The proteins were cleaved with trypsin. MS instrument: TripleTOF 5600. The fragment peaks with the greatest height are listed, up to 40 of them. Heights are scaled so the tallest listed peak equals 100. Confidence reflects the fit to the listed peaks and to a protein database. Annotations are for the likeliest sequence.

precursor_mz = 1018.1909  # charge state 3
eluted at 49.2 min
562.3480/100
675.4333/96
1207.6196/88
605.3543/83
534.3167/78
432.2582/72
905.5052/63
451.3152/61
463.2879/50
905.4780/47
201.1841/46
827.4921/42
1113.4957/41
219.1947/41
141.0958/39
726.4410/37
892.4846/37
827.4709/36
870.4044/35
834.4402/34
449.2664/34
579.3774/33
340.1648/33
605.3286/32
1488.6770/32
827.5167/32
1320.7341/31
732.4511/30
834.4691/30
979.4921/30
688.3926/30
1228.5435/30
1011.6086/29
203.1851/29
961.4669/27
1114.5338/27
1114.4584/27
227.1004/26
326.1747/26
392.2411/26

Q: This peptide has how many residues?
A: Length: 23 residues.

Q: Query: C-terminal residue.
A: Lysine, written K.

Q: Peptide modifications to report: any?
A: Yes. On the peptide: an iTRAQ 8-plex tag on the N-terminus, carbamidomethylation on C6 and an iTRAQ 8-plex tag on K23.

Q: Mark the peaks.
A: 449.2664 b2 | 451.3152 y1 | 562.3480 b3 | 579.3774 y2 | 675.4333 b4 | 726.4410 y3 | 732.4511 b5 | 827.4921 y4 | 892.4846 b6 | 1011.6086 y6 | 1207.6196 b9 | 1320.7341 b10

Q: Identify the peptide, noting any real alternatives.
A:
- (+304.21)-GSLLGC(+57.02)SIDITSMADSEAITFQK(+304.21) - 99%

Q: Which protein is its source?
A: Calpain-2 catalytic subunit (CAPN2, A0ABI7WJN4), residues 235 to 257.

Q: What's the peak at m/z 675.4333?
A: The signal at m/z 675.4333 is annotated b4: the first 4 residues (GSLL), charge 1+.

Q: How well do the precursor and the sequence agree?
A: Expected m/z 1018.1979; deviation -6.9 ppm.

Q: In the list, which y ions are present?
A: y1, y2, y3, y4 and y6.